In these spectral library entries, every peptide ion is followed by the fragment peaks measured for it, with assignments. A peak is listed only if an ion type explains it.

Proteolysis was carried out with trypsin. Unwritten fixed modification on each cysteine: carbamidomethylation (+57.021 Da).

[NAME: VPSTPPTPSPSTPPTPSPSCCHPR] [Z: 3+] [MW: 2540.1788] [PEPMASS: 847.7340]
185.092 | 0.05 (int(PS))
197.129 | 0.04 (b2)
199.107 | 0.03 (int(TP))
268.129 | 0.07 (int(PST-H2O))
272.171 | 0.06 (y2)
278.150 | 0.03 (int(TPP-H2O))
284.159 | 0.03 (b3)
286.139 | 0.03 (int(PST))
296.160 | 0.17 (int(TPP))
357.213 | 0.02 (a4)
367.199 | 0.07 (b4-H2O)
385.207 | 0.08 (b4)
457.191 | 0.15 (y7++)
480.246 | 0.07 (int(PSTPP))
549.233 | 0.23 (y9++)
581.292 | 0.03 (int(PSTPPT))
590.754 | 0.03 (y10-H2O++)
648.286 | 0.03 (y11++)
662.348 | 0.03 (b7-H2O)
680.367 | 0.09 (b7)
687.807 | 0.06 (y12-H2O++)
688.302 | 0.07 (y12-NH3++)
696.811 | 1.00 (y12++)
839.378 | 0.04 (y15++)
864.448 | 0.11 (b9)
913.378 | 0.15 (y7)
931.427 | 0.03 (y17++)
1000.410 | 0.05 (y8)
1030.511 | 0.06 (b11-H2O)
1048.533 | 0.04 (b11)
1069.988 | 0.04 (y20-H2O++)
1078.997 | 0.23 (y20++)
1097.460 | 0.43 (y9)
1131.568 | 0.18 (b12-H2O)
1149.576 | 0.24 (b12)
1173.043 | 0.02 (y22++)
1198.506 | 0.06 (y10)
1277.547 | 0.03 (y11-H2O)
1295.563 | 0.22 (y11)
1392.614 | 0.11 (y12)
1444.728 | 0.03 (b15)
Confidence in the match: confident, 98%

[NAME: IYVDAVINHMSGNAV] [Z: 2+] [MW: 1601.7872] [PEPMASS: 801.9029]
136.076 | 1.00 (imm(Y))
171.113 | 0.11 (y2-H2O)
249.160 | 0.84 (a2)
277.155 | 0.67 (b2)
286.141 | 0.13 (y3-NH3)
449.204 | 0.12 (int(YVDA))
562.286 | 0.09 (b5)
715.321 | 0.09 (y7)
792.890 | 0.18 (precursor-H2O++)
924.437 | 0.11 (y9-H2O)
925.429 | 0.09 (y9-NH3)
942.448 | 0.18 (y9)
1041.508 | 0.15 (y10)
1112.554 | 0.09 (y11)
1209.579 | 0.11 (y12-H2O)
1227.588 | 0.15 (y12)
1326.650 | 0.15 (y13)
Confidence in the match: confident, 99%